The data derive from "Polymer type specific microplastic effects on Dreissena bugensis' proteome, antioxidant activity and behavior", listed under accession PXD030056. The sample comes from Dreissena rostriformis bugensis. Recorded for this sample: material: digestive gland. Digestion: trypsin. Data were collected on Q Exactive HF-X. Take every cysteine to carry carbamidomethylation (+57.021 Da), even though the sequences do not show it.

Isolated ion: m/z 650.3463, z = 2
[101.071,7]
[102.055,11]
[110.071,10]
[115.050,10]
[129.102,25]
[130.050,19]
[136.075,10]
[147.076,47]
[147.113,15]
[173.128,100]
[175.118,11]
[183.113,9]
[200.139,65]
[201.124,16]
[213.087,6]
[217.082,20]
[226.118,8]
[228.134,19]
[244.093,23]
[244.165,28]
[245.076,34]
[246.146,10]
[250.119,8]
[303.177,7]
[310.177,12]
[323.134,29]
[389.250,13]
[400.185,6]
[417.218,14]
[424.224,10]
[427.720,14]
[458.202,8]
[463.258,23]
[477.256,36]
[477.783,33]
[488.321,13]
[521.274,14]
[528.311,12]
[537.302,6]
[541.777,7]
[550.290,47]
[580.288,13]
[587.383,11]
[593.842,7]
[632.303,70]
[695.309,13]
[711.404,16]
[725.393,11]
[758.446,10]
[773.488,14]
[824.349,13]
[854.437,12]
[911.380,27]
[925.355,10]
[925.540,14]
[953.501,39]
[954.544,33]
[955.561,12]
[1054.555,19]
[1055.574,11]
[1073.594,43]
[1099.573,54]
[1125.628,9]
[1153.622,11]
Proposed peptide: DETPVDKTVAPK
Estimated confidence: high
Modified residues: none
Formula: C56H94N14O21
Theoretical neutral mass: 1298.6718 Da
Precursor mass error: +4.8 ppm
Intensity explained: 14%
Bonds covered: 4 of 11
Measured neutral mass: 1298.678 Da
Order not fixed by the main ion series: D1-E2, P4-A10
Annotated peaks: 147.113: y1+, 244.165: y2+, 477.783: y9++, 528.311: y10++, 245.076: b2+, 129.102: y1-H2O+, 217.082: a2+, 102.055: E immonium
Further peaks fit a co-eluting peptide: GGEM(ox)SEDYNGAR/2 at m/z 651.26, with 115.050: b2+, 175.118: y1+, 244.093: b3+, 303.177: y3+, 417.218: y4+, 695.309: y6+, 824.349: y7+, 911.380: y8+